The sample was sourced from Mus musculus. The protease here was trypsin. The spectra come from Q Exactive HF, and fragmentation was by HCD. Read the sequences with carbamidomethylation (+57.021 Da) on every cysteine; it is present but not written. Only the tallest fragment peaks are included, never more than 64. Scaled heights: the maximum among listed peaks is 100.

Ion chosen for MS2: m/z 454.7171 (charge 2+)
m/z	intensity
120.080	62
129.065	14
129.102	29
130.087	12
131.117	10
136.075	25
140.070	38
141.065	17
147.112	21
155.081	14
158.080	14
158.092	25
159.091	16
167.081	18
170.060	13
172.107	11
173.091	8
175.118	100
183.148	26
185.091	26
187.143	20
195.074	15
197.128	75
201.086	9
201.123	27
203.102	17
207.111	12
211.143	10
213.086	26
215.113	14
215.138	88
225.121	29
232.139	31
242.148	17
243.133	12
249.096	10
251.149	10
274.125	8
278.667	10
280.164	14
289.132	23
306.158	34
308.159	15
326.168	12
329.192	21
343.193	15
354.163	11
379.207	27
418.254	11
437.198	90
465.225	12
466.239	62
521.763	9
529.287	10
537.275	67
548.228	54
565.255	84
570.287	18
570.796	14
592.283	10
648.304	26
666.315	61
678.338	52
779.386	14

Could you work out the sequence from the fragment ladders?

Since the precursor at m/z 454.7171 has charge 2+, its neutral mass is 907.420 Da.

y series, read from the C-terminus, starting from water plus a proton (19.018):
y1 175.118: +156.100 = R
y2 306.158: +131.040 = M
y3 437.198: +131.040 = M
y4 565.255: +128.057 = Q
y5 678.338: +113.083 = L/I
y6 779.386: +101.048 = T
MH+ exceeds the last y ion by 129.04, corresponding to E

Peptide matched to the spectrum: ETLQMMR, computed mass 907.426 Da. The ladders do not distinguish L from I.

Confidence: 0.99
Fragment matches: 158.092 -> y1-NH3 | 175.118 -> y1 | 203.102 -> a2 | 213.086 -> b2-H2O | 289.132 -> y2-NH3 | 306.158 -> y2 | 326.168 -> b3-H2O | 437.198 -> y3 | 548.228 -> y4-NH3 | 565.255 -> y4 | 678.338 -> y5 | 779.386 -> y6